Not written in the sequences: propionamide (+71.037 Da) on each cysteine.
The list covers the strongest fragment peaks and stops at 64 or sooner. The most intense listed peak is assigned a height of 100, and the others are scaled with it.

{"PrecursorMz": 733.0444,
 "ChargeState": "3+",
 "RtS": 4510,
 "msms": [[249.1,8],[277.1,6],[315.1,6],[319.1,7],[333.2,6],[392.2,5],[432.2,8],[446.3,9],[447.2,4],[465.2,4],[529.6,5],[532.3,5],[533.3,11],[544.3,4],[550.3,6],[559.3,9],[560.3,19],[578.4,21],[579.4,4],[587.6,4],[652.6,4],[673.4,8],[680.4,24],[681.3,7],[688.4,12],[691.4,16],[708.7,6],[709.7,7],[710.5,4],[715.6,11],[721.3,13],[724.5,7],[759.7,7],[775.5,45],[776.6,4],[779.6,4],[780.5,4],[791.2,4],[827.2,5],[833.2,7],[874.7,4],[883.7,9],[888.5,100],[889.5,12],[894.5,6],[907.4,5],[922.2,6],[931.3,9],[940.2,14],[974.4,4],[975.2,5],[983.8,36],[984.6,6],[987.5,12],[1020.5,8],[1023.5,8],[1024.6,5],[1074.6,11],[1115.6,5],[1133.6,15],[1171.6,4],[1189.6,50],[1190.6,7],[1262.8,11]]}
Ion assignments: y(3) (319.1), y(4) (432.2), y(5) (533.3), y(6) (680.4), y(7) (779.6), y(8) (894.5), y(9) (1023.5), b(13)^2 (759.7), b(14)^2 (833.2), b(15)^2 (883.7), b(16)^2 (940.2), b(17)^2 (983.8), b(8)-NH3 (987.5), b(16)-H2O^2 (931.3), y(6) 13C (681.3), y(9) 13C (1024.6)
Call: ELEKPFLM(+15.99)AVEDVFTISGR
Chance of being right: 90%
Alternatives: none
Mods: oxidation on M8
Molecular formula: C99H157N23O31S
Calculated monoisotopic mass: 2196.1137 Da
Precursor mass error: -1.0 ppm
Explained intensity: 25%
Neutral mass: 2196.111 Da
Stretches of unproven order: E1-V10, G18-R19

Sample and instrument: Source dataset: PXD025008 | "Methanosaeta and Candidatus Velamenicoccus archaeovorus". Conditions of this sample: run type: fraction series; organism: Methanosaeta and Candidatus Velamenicoccus archaeovorus (enrichment culture); material: cells; medium: methanogenic medium with limonene as carbon source; fraction: gel slice 01. Enzyme used for proteolysis: trypsin. The fragmentation method was CID, and the measurements were made on LTQ Orbitrap Velos. The fragment scans are low resolution (about ±0.5 m/z).